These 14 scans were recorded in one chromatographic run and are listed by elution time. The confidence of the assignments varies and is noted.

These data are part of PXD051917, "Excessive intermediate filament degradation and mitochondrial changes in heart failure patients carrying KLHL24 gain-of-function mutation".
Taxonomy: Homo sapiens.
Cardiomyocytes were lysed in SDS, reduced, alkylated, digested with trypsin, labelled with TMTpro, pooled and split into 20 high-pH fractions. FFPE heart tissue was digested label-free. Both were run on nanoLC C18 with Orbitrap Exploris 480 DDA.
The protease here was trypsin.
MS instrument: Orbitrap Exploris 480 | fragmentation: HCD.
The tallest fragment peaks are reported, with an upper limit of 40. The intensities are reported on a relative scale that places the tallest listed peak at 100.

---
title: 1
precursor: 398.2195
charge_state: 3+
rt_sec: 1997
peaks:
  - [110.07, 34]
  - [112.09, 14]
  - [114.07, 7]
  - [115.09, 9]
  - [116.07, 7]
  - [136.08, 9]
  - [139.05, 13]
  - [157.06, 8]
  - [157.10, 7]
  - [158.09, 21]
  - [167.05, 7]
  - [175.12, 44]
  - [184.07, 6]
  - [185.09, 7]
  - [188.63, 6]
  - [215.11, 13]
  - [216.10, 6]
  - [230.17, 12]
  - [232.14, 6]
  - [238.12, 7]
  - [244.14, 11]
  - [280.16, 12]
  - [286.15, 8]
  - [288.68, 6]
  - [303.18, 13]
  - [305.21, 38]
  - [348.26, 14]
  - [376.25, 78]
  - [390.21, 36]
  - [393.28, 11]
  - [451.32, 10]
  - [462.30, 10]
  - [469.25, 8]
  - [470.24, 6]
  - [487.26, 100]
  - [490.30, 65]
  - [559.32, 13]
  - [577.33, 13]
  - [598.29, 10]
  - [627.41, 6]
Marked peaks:
- y1 +R, 175.12
- y2 +G, 232.14
- y3 +A, 303.18
- y4 +S, 390.21
- y5 +P, 487.26
- y5²⁺, 244.14
- b1 +[TMTpro]-A, 376.25
- b2 +N, 490.30
- b3 +S, 577.33
- y1-NH3, 158.09
- y2-NH3, 215.11
- y3-NH3, 286.15
- y5-H2O, 469.25
- y5-NH3, 470.24
- y6-NH3, 598.29
- b3-H2O, 559.32
- a1, 348.26
- a2, 462.30
- internal-PS-CO, 157.10
- internal-PS, 185.09
- internal-SQ, 216.10
- imm. R-NH3, 112.09
- whole tag, 305.21
Best hit: [TMTpro]-ANSQPSAGR selected as M+1 (prob. 0.99)

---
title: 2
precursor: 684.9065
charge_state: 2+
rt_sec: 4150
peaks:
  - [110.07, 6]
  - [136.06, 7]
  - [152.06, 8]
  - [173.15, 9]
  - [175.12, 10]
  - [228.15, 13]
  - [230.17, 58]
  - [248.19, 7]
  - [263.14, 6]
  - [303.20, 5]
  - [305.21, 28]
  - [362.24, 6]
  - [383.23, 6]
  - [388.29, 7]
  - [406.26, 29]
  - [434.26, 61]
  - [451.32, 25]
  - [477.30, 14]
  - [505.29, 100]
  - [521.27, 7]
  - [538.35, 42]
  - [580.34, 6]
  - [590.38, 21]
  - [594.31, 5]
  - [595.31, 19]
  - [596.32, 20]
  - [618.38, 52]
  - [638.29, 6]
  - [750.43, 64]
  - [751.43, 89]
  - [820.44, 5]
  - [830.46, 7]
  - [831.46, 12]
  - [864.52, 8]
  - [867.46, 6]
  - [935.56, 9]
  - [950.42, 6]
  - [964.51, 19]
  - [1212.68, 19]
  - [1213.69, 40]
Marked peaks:
- y1 +K[TMTpro], 451.32
- y2 +S, 538.35
- y4 +PD, 750.43
- b1 +[TMTpro]-E, 434.26
- b2 +A, 505.29
- b3 +I, 618.38
- b5 +PD, 830.46
- a1, 406.26
- a2, 477.30
- a3, 590.38
- whole tag, 305.21
- y4 13C, 751.43
- b5 13C, 831.46
Best hit: [TMTpro]-EAIPDSK[TMTpro] selected as M+1 (prob. 0.95)

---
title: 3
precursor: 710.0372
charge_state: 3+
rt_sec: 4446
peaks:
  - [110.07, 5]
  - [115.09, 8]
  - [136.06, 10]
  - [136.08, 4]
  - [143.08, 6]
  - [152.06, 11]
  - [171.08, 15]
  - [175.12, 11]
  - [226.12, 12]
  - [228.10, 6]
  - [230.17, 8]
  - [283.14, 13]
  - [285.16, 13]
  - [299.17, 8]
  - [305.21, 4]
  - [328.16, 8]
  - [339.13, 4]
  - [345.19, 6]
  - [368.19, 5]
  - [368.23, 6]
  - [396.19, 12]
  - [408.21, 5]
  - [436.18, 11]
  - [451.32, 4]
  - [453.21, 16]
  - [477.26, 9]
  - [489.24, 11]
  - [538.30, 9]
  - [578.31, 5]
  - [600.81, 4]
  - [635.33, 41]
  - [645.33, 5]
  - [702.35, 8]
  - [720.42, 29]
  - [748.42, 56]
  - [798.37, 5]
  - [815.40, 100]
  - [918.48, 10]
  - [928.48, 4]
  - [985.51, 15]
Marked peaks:
- y1 +R, 175.12
- y3 +P[Oxidation]G, 345.19
- y5 +GS, 489.24
- y7 +GV, 645.33
- y8 +G, 702.35
- y9 +P[Oxidation], 815.40
- y9²⁺, 408.21
- y10 +I, 928.48
- y11 +G, 985.51
- b2 +[TMTpro]-GD, 477.26
- b3 +T, 578.31
- b4 +G, 635.33
- b5 +L, 748.42
- b7 +P[Oxidation]G, 918.48
- y3-NH3, 328.16
- y9-NH3, 798.37
- a5, 720.42
- internal-P[Oxidation]G-CO, 143.08
- internal-P[Oxidation]G, 171.08
- internal-PQ, 226.12
- internal-P[Oxidation]GG, 228.10
- internal-GPQ, 283.14
- internal-QGI, 299.17
- internal-P[Oxidation]GPQ, 396.19
- internal-P[Oxidation]GPQG, 453.21
- whole tag, 305.21
Best hit: [TMTpro]-GDTGLP[Oxidation]GPQGIP[Oxidation]GGVGSP[Oxidation]GR (prob. 0.75)

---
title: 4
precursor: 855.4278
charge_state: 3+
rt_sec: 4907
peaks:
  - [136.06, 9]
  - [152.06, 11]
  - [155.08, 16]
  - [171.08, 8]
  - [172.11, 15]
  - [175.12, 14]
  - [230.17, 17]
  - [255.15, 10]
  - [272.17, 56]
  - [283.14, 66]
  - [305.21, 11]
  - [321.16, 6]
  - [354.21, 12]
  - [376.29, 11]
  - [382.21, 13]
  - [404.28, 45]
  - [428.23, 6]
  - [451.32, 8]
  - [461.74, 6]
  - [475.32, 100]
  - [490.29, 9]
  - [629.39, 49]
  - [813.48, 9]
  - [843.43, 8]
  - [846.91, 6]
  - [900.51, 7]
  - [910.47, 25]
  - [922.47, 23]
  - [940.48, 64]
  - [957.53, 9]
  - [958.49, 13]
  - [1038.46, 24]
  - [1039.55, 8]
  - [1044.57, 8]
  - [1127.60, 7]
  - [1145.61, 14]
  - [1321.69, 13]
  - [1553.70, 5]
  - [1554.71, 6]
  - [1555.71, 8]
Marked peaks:
- y1 +R, 175.12
- y2 +P, 272.17
- y10, 1038.46
- b1 +[TMTpro]-V, 404.28
- b2 +A, 475.32
- b4 +PG, 629.39
- b6 +PS, 813.48
- b7 +S, 900.51
- b8 +G, 957.53
- b9 +S, 1044.57
- b10 +T, 1145.61
- y2-NH3, 255.15
- y4-H3PO4, 428.23
- y9-H3PO4, 843.43
- y10-H3PO4, 940.48
- y11-H3PO4, 1039.55
- y14-H3PO4, 1321.69
- b10-H2O, 1127.60
- a1, 376.29
- internal-PG, 155.08
- internal-PGQ, 283.14
- internal-PGQV, 382.21
- whole tag, 305.21
Best hit: [TMTpro]-VAPGPSSGSTPGQVPGSSALSS[Phospho]PR (prob. 0.80); [TMTpro]-VAPGPSSGSTPGQVPGSSALS[Phospho]SPR (prob. 0.15)
These differ only in where the modification sits.

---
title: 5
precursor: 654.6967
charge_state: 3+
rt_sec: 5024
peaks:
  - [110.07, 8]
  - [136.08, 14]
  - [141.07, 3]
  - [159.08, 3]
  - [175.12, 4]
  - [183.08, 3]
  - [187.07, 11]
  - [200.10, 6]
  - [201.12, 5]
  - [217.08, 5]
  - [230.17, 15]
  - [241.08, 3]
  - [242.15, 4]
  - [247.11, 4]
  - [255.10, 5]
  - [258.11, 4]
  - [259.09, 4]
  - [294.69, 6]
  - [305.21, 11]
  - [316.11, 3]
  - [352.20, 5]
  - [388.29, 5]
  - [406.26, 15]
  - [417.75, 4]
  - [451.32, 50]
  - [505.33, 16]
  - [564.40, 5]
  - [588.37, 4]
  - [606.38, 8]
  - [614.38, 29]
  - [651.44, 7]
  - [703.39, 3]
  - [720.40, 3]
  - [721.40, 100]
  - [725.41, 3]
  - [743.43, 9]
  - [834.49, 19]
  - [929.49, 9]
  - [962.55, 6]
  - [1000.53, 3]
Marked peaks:
- y1 +K[TMTpro], 451.32
- y2 +Y, 614.38
- y3 +E, 743.43
- y5 +GE, 929.49
- y6 +A, 1000.53
- b1 +[TMTpro]-T, 406.26
- b2 +V, 505.33
- b3 +T, 606.38
- b4 +D, 721.40
- b5 +L, 834.49
- b6 +Q, 962.55
- y3-H2O, 725.41
- b3-H2O, 588.37
- b4-H2O, 703.39
- internal-GE-CO, 159.08
- internal-GE, 187.07
- internal-QA, 200.10
- internal-VT, 201.12
- internal-TD, 217.08
- internal-EE-H2O, 241.08
- internal-LQ, 242.15
- internal-AGE, 258.11
- internal-EE, 259.09
- internal-GEE, 316.11
- imm. Y, 136.08
- whole tag, 305.21
Best hit: [TMTpro]-TVTDLQAGEEYK[TMTpro] (prob. 0.99)

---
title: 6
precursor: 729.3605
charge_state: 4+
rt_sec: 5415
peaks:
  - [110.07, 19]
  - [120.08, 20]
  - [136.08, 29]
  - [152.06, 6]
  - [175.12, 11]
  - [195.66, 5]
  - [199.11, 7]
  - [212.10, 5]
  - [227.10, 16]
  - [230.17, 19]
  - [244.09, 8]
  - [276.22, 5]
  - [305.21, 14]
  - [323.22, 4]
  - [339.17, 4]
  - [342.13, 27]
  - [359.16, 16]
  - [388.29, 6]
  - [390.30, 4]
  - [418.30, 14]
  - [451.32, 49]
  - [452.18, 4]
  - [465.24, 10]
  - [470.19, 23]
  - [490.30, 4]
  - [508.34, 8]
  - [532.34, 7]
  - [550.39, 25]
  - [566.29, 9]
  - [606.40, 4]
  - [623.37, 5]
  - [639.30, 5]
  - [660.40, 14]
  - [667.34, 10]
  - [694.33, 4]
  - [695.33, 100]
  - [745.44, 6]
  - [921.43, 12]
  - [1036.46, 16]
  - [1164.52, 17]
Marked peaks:
- y1 +K[TMTpro], 451.32
- y2 +G, 508.34
- y3 +D, 623.37
- b1 +[TMTpro]-I, 418.30
- b2 +N, 532.34
- b3 +Q, 660.40
- a1, 390.30
- imm. H, 110.07
- whole tag, 305.21
Best hit: [TMTpro]-INQISLDESGEHMGVC[Carbamidomethyl]SEDGK[TMTpro] selected as M+1 (prob. 0.85)

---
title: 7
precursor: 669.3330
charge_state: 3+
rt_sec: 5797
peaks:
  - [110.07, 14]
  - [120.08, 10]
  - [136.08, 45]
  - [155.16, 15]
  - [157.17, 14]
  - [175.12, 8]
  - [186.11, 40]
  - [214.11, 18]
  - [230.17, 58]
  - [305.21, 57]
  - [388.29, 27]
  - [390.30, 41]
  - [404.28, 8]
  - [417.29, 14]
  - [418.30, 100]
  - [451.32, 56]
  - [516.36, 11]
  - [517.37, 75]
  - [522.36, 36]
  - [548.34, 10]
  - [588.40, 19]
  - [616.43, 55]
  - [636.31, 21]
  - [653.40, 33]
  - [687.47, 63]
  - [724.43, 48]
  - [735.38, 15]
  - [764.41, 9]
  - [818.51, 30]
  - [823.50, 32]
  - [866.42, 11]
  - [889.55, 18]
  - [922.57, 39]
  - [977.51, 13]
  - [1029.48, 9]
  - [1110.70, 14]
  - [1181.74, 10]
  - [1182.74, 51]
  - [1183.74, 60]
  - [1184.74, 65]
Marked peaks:
- y1 +R, 175.12
- y6, 636.31
- y7 +V, 735.38
- y8 +M, 866.42
- y9 +Y, 1029.48
- b1 +[TMTpro]-I, 418.30
- b5, 977.51
- a1, 390.30
- imm. Y, 136.08
- whole tag, 305.21
Best hit: [TMTpro]-IDK[Succinyl]TDYMVGSYGPR (prob. 0.40)

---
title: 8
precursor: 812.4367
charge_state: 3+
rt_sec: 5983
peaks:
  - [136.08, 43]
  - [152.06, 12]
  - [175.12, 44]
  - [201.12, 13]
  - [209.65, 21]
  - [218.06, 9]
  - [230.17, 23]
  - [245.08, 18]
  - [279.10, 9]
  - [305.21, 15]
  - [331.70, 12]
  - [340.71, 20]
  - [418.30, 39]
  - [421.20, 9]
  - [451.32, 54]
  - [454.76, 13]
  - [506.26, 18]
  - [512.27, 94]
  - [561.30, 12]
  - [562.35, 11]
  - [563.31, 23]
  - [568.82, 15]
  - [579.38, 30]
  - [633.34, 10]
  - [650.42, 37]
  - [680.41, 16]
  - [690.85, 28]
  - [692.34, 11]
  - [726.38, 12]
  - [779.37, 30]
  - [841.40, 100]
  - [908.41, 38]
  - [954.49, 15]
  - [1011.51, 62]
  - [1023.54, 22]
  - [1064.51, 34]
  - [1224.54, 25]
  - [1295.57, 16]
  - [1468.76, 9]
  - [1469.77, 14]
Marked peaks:
- y1 +K[TMTpro], 451.32
- b1 +[TMTpro]-I, 418.30
- b3 +M[Dioxidation]V, 680.41
- y2-H2O, 562.35
- y8-NH3²⁺, 633.34
- b2-H2O, 563.31
- whole tag, 305.21
Best hit: [TMTpro]-IM[Dioxidation]VLDGGMGTM[Oxidation]IQREK[TMTpro] (prob. 0.25); [TMTpro]-IM[Dioxidation]VLDGGM[Oxidation]GTMIQREK[TMTpro] (prob. 0.15)
These differ only in where the modification sits.

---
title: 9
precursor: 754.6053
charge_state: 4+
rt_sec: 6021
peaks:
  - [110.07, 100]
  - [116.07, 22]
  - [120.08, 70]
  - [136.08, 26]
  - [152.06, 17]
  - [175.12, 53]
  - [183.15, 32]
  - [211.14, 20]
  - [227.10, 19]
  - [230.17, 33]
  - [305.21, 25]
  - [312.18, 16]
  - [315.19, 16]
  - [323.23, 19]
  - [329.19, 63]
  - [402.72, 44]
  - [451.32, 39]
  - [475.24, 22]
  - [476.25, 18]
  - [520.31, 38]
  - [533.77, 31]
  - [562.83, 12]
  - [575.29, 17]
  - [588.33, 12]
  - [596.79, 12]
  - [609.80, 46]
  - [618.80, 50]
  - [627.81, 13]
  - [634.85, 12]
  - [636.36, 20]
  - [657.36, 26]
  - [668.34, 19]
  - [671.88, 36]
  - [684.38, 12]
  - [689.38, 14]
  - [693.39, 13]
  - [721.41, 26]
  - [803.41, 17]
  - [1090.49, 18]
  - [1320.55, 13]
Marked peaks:
- y1 +R, 175.12
- y2 +H, 312.18
- y3 +Y, 475.24
- y4 +L, 588.33
- y5 +T, 689.38
- y6 +N, 803.41
- y9 +GDD, 1090.49
- y11 +DD, 1320.55
- b2 +[TMTpro]-SQ, 520.31
- b3 +H, 657.36
- b3²⁺, 329.19
- b4²⁺ +F, 402.72
- b5²⁺ +F, 476.25
- b6²⁺ +D, 533.77
- b8²⁺ +TS, 627.81
- b7-H2O²⁺, 575.29
- b8-H2O²⁺, 618.80
- b9-H2O²⁺, 668.34
- internal-PL-CO, 183.15
- internal-PL, 211.14
- imm. H, 110.07
- imm. F, 120.08
- imm. Y, 136.08
- whole tag, 305.21
Best hit: [TMTpro]-SQHFFDTSVPLMDDGDDNTLYHR selected as M+1 (prob. 0.99)

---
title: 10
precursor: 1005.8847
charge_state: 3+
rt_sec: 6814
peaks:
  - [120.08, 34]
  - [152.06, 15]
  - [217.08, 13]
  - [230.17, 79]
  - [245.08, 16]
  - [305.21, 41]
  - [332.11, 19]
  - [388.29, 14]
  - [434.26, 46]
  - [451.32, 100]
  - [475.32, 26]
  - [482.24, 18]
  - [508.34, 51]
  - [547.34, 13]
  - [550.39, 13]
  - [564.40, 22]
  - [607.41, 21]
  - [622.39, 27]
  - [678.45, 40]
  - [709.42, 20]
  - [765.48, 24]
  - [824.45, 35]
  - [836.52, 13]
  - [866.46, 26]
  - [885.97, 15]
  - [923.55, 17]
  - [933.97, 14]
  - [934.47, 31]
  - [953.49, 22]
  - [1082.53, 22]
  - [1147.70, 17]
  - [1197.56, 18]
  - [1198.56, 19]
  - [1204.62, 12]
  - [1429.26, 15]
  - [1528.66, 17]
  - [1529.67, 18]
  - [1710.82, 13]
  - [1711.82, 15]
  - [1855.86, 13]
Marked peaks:
- y1 +K[TMTpro], 451.32
- y2 +G, 508.34
- y3 +V, 607.41
- y4 +A, 678.45
- y8, 1147.70
- b1 +[TMTpro]-E, 434.26
- b2 +L, 547.34
- b5 +GFD, 866.46
- b14²⁺, 933.97
- imm. F, 120.08
- whole tag, 305.21
- b14²⁺ 13C, 934.47
Best hit: [TMTpro]-ELGFDASEVELTRN[Deamidated]NELIAVGK[TMTpro] selected as M+2 (prob. 0.90)

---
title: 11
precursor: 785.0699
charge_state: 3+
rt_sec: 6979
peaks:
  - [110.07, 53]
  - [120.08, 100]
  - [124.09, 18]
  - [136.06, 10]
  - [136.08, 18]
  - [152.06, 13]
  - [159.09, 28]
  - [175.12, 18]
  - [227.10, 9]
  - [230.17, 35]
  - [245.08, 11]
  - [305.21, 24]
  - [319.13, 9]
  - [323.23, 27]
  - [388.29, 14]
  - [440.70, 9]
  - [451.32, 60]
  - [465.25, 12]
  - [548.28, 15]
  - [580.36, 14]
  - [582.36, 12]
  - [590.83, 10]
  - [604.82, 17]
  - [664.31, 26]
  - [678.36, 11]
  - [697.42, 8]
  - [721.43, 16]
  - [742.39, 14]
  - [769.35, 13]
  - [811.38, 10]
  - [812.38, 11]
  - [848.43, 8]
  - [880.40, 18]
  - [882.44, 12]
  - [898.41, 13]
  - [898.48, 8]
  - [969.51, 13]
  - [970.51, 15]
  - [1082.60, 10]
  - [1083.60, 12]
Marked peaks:
- y1 +R, 175.12
- y8, 898.48
- y9 +A, 969.51
- y10 +L, 1082.60
- b3 +[TMTpro]-DDE, 664.31
- b4 +F, 811.38
- b5 +S, 898.41
- b5-H2O, 880.40
- internal-DVIH, 465.25
- imm. H, 110.07
- imm. F, 120.08
- whole tag, 305.21
- b4 13C, 812.38
- y9 13C, 970.51
- y10 13C, 1083.60
Best hit: [TMTpro]-DDEFSVSSVLASDVIHATR selected as M+1 (prob. 0.90)

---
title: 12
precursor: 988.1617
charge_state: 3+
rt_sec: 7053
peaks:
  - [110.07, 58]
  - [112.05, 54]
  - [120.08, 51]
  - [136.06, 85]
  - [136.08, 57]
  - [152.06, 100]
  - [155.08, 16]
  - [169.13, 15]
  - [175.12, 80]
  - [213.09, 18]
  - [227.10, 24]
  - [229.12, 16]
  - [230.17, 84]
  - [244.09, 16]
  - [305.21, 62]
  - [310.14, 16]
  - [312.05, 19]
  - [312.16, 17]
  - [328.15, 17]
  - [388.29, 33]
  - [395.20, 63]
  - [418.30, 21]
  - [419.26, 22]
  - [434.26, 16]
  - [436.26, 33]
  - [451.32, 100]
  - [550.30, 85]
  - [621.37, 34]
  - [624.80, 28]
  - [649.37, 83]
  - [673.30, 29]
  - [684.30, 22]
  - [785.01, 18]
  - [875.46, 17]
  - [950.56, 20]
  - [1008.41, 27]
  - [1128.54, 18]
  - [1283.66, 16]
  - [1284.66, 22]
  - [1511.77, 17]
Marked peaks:
- y1 +K[TMTpro], 451.32
- y5, 950.56
- y8 +MSD, 1283.66
- y10 +LD, 1511.77
- b1 +[TMTpro]-M, 436.26
- b2 +N, 550.30
- b3 +V, 649.37
- b5 +PE, 875.46
- a3, 621.37
- internal-PET-H2O, 310.14
- internal-PET, 328.15
- whole tag, 305.21
- y8 13C, 1284.66
Best hit: [TMTpro]-MNVPETMNEVLDMSDDEVRK[TMTpro] selected as M+2 (prob. 0.90)

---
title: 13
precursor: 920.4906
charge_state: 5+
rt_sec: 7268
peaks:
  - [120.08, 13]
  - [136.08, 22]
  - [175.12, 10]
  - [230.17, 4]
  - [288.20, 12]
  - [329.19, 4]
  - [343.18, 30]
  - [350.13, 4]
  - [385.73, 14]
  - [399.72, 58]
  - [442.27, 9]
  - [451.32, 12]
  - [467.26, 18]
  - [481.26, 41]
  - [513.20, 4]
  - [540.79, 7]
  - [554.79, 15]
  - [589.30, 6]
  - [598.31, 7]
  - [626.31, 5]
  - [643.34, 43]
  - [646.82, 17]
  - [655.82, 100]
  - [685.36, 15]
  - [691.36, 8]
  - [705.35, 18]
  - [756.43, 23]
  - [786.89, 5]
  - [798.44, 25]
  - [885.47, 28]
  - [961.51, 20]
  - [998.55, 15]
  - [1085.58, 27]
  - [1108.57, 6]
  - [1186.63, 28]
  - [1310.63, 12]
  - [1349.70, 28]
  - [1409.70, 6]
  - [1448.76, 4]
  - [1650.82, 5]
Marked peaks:
- y1 +K[TMTpro], 451.32
- imm. F, 120.08
Best hit: [TMTpro]-VHIEFTEGEDK[TMTpro]ITLEGPTEDVNVAQEQIEGMVK[TMTpro] selected as M+1 (prob. 0.60)

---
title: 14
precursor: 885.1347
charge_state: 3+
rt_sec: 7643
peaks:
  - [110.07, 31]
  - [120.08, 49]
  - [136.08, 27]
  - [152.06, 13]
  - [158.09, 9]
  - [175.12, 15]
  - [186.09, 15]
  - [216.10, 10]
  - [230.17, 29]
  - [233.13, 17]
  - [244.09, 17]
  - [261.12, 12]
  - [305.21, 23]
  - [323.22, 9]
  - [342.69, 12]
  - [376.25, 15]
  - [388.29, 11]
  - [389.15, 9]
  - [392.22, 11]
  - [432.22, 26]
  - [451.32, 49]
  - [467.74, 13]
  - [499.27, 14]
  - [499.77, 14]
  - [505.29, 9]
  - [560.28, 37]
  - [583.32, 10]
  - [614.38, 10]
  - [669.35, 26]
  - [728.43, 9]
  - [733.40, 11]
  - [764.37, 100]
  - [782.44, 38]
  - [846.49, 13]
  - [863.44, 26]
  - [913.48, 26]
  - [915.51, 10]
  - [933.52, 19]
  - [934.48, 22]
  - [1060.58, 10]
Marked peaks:
- y1 +K[TMTpro], 451.32
- y2 +Y, 614.38
- y3 +N, 728.43
- b3 +[TMTpro]-YSN, 669.35
- b4 +I, 782.44
- b5 +M, 913.48
- imm. F, 120.08
- imm. Y, 136.08
- whole tag, 305.21
Best hit: [TMTpro]-YSNIMISQFGFPYANYK[TMTpro] selected as M+2 (prob. 0.90)